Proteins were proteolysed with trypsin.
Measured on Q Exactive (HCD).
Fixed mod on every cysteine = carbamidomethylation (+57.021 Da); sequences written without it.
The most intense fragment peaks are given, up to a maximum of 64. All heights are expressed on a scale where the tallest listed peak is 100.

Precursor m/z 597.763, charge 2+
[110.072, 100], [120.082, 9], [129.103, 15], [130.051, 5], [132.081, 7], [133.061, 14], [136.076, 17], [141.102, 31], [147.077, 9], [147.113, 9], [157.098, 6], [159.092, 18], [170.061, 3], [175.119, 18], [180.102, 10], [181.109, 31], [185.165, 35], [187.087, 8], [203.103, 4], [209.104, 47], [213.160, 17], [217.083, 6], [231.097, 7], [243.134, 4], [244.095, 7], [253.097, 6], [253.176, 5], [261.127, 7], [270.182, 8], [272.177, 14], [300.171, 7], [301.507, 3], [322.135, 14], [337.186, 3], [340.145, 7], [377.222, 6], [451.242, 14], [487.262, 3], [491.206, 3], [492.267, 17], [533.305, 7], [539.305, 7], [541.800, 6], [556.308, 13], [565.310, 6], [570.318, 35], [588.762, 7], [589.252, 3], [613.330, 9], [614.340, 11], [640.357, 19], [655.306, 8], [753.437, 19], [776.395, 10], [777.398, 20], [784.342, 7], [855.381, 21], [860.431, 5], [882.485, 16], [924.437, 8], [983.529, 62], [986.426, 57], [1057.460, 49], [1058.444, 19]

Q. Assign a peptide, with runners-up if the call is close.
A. HAMAEWYMR - 0.99

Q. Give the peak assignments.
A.
| m/z | ion |
|---|---|
| 175.119 | y1 |
| 655.306 | y4 |
| 784.342 | y5 |
| 855.381 | y6 |
| 986.426 | y7 |
| 1057.460 | y8 |
| 209.104 | b2 |
| 340.145 | b3 |
| 322.135 | b3-H2O |
| 181.109 | a2 |
| 588.762 | precursor-H2O++ |
| 589.252 | precursor-NH3++ |
| 110.072 | H immonium |
| 136.076 | Y immonium |
| 159.092 | W immonium |